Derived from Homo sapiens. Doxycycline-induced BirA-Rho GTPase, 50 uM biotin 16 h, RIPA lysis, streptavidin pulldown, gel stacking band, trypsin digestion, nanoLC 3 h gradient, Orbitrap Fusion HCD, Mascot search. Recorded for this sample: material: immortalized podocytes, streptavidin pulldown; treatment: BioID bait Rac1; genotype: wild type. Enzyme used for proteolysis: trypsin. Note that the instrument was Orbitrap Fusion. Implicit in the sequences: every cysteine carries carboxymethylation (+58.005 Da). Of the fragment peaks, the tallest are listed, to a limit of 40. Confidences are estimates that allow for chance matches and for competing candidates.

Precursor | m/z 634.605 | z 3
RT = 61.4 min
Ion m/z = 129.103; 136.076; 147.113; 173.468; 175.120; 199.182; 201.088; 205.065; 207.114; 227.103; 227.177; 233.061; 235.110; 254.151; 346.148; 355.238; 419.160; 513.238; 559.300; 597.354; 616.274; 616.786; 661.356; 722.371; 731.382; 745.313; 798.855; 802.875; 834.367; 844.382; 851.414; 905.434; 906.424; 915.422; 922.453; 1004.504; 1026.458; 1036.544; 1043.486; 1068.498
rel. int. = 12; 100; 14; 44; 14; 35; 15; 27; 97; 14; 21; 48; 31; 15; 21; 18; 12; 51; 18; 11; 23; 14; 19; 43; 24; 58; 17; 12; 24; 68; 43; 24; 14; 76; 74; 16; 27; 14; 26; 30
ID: AYADSYYYEDGGM(ox)KPR
Posterior probability: 90%
Modified residues: oxidation on M13
Molecular formula: C84H116N20O29S
Cleavages seen: 7 of 15
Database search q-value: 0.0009
Protein match: Coiled-coil domain-containing protein 50 (CCDC50, Q8IVM0)
Residues the ladder does not order: A1-Y2, D4-Y6, E9-D10, G11-P15
Fragment annotation: {"136.076": "immonium Y", "175.120": "y1+", "207.114": "a2+", "235.110": "b2+", "597.354": "y6-CH4SO+", "616.274": "y10++", "661.356": "y6+", "798.855": "y13++", "834.367": "y14++", "905.434": "y8+", "1068.498": "y9+"}